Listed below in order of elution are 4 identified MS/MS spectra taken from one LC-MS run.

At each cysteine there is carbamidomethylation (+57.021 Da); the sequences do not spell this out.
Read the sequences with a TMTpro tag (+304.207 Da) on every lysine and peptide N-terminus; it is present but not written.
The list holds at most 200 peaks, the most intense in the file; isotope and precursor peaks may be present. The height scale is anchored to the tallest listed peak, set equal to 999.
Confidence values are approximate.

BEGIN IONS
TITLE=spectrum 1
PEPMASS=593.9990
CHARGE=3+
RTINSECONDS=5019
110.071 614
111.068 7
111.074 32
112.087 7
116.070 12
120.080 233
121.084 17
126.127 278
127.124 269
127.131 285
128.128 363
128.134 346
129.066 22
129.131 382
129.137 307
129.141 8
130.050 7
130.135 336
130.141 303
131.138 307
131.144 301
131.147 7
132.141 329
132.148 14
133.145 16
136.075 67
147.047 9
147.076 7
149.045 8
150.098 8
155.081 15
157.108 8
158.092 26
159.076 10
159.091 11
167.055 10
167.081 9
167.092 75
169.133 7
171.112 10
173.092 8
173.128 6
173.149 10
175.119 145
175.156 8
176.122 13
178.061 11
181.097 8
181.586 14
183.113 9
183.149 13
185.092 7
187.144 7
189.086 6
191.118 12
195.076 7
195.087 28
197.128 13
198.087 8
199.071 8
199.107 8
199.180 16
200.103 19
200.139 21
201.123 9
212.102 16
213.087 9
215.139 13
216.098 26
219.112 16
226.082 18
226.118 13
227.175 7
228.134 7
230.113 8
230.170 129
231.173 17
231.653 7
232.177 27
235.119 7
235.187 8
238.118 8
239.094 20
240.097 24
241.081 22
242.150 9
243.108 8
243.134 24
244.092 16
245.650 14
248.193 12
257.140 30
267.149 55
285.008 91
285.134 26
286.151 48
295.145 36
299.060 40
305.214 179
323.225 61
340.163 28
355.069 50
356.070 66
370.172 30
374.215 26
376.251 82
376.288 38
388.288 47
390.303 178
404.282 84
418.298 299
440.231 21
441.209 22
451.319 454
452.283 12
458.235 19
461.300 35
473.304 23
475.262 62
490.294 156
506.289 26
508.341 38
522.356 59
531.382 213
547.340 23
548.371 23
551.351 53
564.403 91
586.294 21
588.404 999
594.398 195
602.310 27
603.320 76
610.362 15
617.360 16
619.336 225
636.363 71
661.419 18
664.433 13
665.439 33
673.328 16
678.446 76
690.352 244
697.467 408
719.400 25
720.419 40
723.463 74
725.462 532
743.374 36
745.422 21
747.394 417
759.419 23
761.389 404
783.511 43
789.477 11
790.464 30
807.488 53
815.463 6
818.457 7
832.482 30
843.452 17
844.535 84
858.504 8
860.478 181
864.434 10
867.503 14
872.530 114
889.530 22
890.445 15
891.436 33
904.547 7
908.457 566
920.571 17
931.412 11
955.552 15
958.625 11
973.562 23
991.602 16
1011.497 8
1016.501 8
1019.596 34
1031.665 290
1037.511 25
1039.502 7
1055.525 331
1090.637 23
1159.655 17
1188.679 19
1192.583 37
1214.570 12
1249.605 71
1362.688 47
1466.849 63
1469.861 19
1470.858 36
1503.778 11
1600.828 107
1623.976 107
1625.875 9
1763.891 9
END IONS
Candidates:
#1 IIGHFFASQTAQR: firm
Mods: only the fixed ones
Molecular formula: C75[13C]7H127N21[15N]2O21
Explained intensity: 68%
Bonds covered: 11 of 12
Protein match: Insulin-like growth factor 2 mRNA-binding protein 2 (Igf2bp2, Q5SF07)
Protein's organism: Mus musculus
Annotated peaks:
H immonium: 110.071
H immonium iso1: 111.074
R-NH3 immonium: 112.087
F immonium: 120.080
F immonium iso1: 121.084
reporter ion: 126.127
reporter ion: 127.124
reporter ion: 127.131
reporter ion: 128.128
reporter ion: 128.134
reporter ion: 129.131
reporter ion: 129.137
reporter ion: 129.141
reporter ion: 130.135
reporter ion: 130.141
reporter ion: 131.138
reporter ion: 131.144
reporter ion: 131.147
reporter ion: 132.141
reporter ion: 132.148
reporter ion: 133.145
int TA-H2O: 155.081
y1-H2O+: 157.108
y1-NH3+: 158.092
int AS: 159.076
int GH-CO: 167.092
int IG: 171.112
int TA: 173.092
y1+: 175.119
y1+ iso1: 176.122
int FA-CO: 191.118
int GH: 195.087
int SQ-H2O: 198.087
int AQ: 200.103
int QT-H2O: 212.102
int SQ: 216.098
int FA: 219.112
int QT: 230.113
int HF-CO: 257.140
int FF-CO: 267.149
int HF: 285.134
y2-NH3+: 286.151
int FF: 295.145
whole tag: 305.214
y3+: 374.215
a1+: 390.303
b1+: 418.298
y4-NH3+: 458.235
y4+: 475.262
b2+: 531.382
y5-NH3+: 586.294
b3+: 588.404
y5+: 603.320
y6-NH3+: 673.328
y6+: 690.352
a4+: 697.467
b4+: 725.462
y7-H2O+: 743.374
y7+: 761.389
a5+: 844.535
b5+: 872.530
y8-H2O+: 890.445
y8-NH3+: 891.436
y8+: 908.457
a6+: 991.602
b6+: 1019.596
y9-H2O+: 1037.511
y9+: 1055.525
b7+: 1090.637
b8-H2O+: 1159.655
y10+: 1192.583
y11+: 1249.605
y12+: 1362.688

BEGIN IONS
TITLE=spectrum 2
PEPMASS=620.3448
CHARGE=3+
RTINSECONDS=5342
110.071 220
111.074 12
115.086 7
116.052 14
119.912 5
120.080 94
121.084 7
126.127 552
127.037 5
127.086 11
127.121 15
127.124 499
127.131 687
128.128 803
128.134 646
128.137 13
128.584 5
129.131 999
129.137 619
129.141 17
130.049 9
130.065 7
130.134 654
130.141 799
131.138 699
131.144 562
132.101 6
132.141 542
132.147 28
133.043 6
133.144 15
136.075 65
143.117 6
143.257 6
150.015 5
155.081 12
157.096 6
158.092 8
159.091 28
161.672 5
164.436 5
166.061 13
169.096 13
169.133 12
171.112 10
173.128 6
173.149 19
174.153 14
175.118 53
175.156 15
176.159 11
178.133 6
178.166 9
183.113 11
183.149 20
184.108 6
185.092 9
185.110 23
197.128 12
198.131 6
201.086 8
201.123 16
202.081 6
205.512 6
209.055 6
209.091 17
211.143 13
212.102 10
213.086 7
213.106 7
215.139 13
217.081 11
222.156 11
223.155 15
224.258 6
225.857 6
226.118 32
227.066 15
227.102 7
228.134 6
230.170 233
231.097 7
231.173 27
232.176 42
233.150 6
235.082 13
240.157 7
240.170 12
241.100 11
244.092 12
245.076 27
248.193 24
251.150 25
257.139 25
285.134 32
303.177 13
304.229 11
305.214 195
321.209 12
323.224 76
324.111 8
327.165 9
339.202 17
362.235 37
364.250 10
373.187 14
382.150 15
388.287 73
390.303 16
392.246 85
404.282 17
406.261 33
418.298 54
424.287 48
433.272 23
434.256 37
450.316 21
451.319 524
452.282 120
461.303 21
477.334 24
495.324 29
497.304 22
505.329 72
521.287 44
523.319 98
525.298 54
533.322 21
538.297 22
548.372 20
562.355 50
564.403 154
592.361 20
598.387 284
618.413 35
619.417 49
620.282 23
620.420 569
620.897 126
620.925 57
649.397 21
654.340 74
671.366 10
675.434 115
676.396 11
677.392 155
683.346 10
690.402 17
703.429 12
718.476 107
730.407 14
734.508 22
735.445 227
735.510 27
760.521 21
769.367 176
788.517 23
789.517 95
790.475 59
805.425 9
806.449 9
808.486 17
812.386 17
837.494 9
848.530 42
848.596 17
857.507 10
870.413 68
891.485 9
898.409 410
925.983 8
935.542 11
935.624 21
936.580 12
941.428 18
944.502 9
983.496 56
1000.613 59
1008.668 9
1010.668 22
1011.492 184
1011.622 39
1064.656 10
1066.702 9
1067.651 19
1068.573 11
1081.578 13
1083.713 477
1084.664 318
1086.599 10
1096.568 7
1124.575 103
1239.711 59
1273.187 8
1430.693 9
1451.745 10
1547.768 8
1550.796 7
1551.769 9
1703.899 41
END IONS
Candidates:
#1 GYEDEILHFK: firm
Mods: only the fixed ones
Molecular formula: C74[13C]14H133N15[15N]4O24
Explained intensity: 67%
Bonds covered: 9 of 9
Protein match: DNA repair protein RAD50 (Rad50, P70388)
Protein's organism: Mus musculus
Annotated peaks:
H immonium: 110.071
H immonium iso1: 111.074
F immonium: 120.080
F immonium iso1: 121.084
reporter ion: 126.127
reporter ion: 127.121
reporter ion: 127.124
reporter ion: 127.131
reporter ion: 128.128
reporter ion: 128.134
reporter ion: 128.137
reporter ion: 129.131
reporter ion: 129.137
reporter ion: 129.141
reporter ion: 130.134
reporter ion: 130.141
reporter ion: 131.138
reporter ion: 131.144
reporter ion: 132.141
reporter ion: 132.147
reporter ion: 133.144
Y immonium: 136.075
whole tag: 305.214
b1+: 362.235
y1+: 451.319
a2+: 497.304
b2+: 525.298
y2+: 598.387
b3+: 654.340
y3+: 735.445
b4+: 769.367
y4+: 848.530
a5+: 870.413
b5+: 898.409
a6+: 983.496
b6+: 1011.492
b7+: 1124.575

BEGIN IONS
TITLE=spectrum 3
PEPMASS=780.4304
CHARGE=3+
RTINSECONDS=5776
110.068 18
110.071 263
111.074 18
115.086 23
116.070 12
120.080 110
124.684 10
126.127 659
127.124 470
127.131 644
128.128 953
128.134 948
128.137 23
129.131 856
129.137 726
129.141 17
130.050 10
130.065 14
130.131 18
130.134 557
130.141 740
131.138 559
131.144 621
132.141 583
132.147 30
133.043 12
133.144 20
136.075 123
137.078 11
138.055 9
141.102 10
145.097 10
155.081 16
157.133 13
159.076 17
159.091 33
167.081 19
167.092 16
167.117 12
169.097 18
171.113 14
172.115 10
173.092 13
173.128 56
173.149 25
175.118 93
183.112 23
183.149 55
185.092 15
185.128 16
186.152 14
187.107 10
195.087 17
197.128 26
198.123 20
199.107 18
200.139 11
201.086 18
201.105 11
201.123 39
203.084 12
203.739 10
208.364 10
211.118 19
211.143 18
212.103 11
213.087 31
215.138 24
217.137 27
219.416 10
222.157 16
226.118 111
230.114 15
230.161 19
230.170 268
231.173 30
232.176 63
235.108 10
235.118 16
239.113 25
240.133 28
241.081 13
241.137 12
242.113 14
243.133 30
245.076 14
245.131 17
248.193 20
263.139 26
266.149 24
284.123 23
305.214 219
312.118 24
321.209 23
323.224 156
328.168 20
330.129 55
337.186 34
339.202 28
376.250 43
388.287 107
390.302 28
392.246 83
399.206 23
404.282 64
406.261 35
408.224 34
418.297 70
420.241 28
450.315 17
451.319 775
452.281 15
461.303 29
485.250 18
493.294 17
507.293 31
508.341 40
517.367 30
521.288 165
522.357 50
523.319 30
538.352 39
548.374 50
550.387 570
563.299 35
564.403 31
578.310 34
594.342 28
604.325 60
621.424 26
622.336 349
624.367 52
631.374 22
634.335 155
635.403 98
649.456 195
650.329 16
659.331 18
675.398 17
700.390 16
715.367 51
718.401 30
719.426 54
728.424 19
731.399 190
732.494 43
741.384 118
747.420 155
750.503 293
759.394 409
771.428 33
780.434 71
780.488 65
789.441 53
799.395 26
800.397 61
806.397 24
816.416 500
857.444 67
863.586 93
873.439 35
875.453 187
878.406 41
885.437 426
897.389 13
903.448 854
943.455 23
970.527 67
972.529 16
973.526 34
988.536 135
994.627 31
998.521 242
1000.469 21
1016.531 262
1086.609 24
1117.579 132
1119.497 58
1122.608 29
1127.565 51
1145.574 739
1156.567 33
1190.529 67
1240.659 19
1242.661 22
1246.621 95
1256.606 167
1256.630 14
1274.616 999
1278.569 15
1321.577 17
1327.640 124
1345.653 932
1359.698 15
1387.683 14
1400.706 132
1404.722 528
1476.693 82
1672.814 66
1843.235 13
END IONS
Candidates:
#1 SETHGSLEEAMLTVVK: firm
Mods: only the fixed ones
Molecular formula: C89[13C]14H173N21[15N]4O33S
Explained intensity: 79%
Bonds covered: 15 of 15
Protein match: Annexin A8 (Anxa8, O35640)
Protein's organism: Mus musculus
Annotated peaks:
H immonium: 110.071
H immonium iso1: 111.074
reporter ion: 126.127
reporter ion: 127.124
reporter ion: 127.131
reporter ion: 128.128
reporter ion: 128.134
reporter ion: 128.137
reporter ion: 129.131
reporter ion: 129.137
reporter ion: 129.141
reporter ion: 130.131
reporter ion: 130.134
reporter ion: 130.141
reporter ion: 131.138
reporter ion: 131.144
reporter ion: 132.141
reporter ion: 132.147
reporter ion: 133.144
int HG-CO: 167.092
int EA-CO: 173.092
int SL-CO: 173.128
int SL-H2O: 183.112
int HG: 195.087
int LT-H2O: 197.128
int EA: 201.086
int SL: 201.123
int AM: 203.084
int TH-CO: 211.118
int LT: 215.138
int ML-CO: 217.137
int TH: 239.113
int LE: 243.133
int ML: 245.131
whole tag: 305.214
int EEA-H2O: 312.118
int EEA: 330.129
b1+: 392.246
y1+: 451.319
a2+: 493.294
b2+: 521.288
y2+: 550.387
a3+: 594.342
b3-H2O+: 604.325
b3+: 622.336
y3+: 649.456
a4+: 731.399
y4-H2O+: 732.494
b4-H2O+: 741.384
y4+: 750.503
b4+: 759.394
precursor+++: 780.434
b5+: 816.416
y5+: 863.586
a6+: 875.453
b6-H2O+: 885.437
b6+: 903.448
a7+: 988.536
y6+: 994.627
b7-H2O+: 998.521
b7+: 1016.531
a8+: 1117.579
b8-H2O+: 1127.565
b8+: 1145.574
a9+: 1246.621
b9-H2O+: 1256.606
b9+: 1274.616
b10-H2O+: 1327.640
b10+: 1345.653
b11+: 1476.693
b13-H2O+: 1672.814
Likely co-fragmented peptide: SPAASAPSLPPAAAVLPSK (3+), giving y2+ 538.352, b4+ 631.374, y3+ 635.403, b5+ 718.401, b6+ 789.441, b8+ 973.526, b9+ 1086.609

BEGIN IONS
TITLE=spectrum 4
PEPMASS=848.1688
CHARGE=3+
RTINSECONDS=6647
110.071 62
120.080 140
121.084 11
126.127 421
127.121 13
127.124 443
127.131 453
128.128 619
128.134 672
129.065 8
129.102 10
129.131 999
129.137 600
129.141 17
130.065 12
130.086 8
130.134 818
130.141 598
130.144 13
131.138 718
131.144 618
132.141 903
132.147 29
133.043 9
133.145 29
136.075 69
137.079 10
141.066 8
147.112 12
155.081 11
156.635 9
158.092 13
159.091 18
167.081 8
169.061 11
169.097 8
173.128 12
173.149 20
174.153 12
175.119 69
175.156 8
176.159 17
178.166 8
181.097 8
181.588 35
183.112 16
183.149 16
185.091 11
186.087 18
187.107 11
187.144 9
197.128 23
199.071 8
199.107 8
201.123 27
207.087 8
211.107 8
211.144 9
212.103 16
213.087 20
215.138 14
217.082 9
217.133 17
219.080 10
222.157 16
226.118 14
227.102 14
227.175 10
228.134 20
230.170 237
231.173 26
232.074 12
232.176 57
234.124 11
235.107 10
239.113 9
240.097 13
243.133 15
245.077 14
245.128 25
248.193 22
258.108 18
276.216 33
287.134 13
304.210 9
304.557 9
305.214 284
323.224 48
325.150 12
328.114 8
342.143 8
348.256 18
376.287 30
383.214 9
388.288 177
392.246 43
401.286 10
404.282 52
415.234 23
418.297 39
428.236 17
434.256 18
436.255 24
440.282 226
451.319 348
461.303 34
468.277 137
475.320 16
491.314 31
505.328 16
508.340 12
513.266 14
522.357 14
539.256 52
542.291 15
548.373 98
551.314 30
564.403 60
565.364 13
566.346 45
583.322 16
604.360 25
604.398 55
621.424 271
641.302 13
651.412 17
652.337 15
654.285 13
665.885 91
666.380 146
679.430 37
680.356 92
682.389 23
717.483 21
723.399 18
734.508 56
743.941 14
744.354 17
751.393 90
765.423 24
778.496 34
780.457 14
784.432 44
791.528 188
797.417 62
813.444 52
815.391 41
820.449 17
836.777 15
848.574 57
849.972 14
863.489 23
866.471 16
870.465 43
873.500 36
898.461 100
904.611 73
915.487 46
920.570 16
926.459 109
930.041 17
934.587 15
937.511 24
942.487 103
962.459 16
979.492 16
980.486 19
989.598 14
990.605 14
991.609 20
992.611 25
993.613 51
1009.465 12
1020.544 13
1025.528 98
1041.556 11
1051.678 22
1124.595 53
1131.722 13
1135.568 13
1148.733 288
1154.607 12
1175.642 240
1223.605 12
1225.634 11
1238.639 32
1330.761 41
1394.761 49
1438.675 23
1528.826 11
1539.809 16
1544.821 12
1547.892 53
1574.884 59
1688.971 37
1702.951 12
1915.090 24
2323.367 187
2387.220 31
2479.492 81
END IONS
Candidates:
#1 YM[Oxidation]EAFKPFLGIGLK: firm
Mods: oxidation on M2
Molecular formula: C103[13C]21H195N19[15N]6O28S
Explained intensity: 71%
Bonds covered: 12 of 13
Protein match: Importin subunit beta-1 (Kpnb1, P70168)
Protein's organism: Mus musculus
Annotated peaks:
F immonium: 120.080
F immonium iso1: 121.084
reporter ion: 126.127
reporter ion: 127.121
reporter ion: 127.124
reporter ion: 127.131
reporter ion: 128.128
reporter ion: 128.134
reporter ion: 129.131
reporter ion: 129.137
reporter ion: 129.141
reporter ion: 130.134
reporter ion: 130.141
reporter ion: 130.144
reporter ion: 131.138
reporter ion: 131.144
reporter ion: 132.141
reporter ion: 132.147
reporter ion: 133.145
Y immonium: 136.075
Y immonium iso1: 137.079
int GIG: 228.134
whole tag: 305.214
int PFLG: 415.234
a1+: 440.282
y1+: 451.319
b1+: 468.277
b2-CH4SO+: 551.314
y2+: 564.403
y3-NH3+: 604.398
y3+: 621.424
int AFK: 651.412
b3-CH4SO+: 680.356
y4-NH3+: 717.483
y4+: 734.508
b3+: 744.354
b4-CH4SO+: 751.393
int EAFK: 780.457
y5+: 791.528
b4+: 815.391
b5-CH4SO+: 898.461
y6+: 904.611
b5+: 962.459
y7+: 1051.678
y8+: 1148.733
b6-CH4SO+: 1330.761
b6+: 1394.761
b8-CH4SO+: 1574.884
b12-CH4SO+: 1915.090

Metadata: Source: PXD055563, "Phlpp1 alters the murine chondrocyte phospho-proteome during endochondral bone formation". Organism of origin: Mus musculus. Experimental condition: material: chondrocytes; extract: total protein (unenriched); fraction: 01. Proteins were subjected to digestion with trypsin. The mass spectrometer was Orbitrap Fusion Lumos.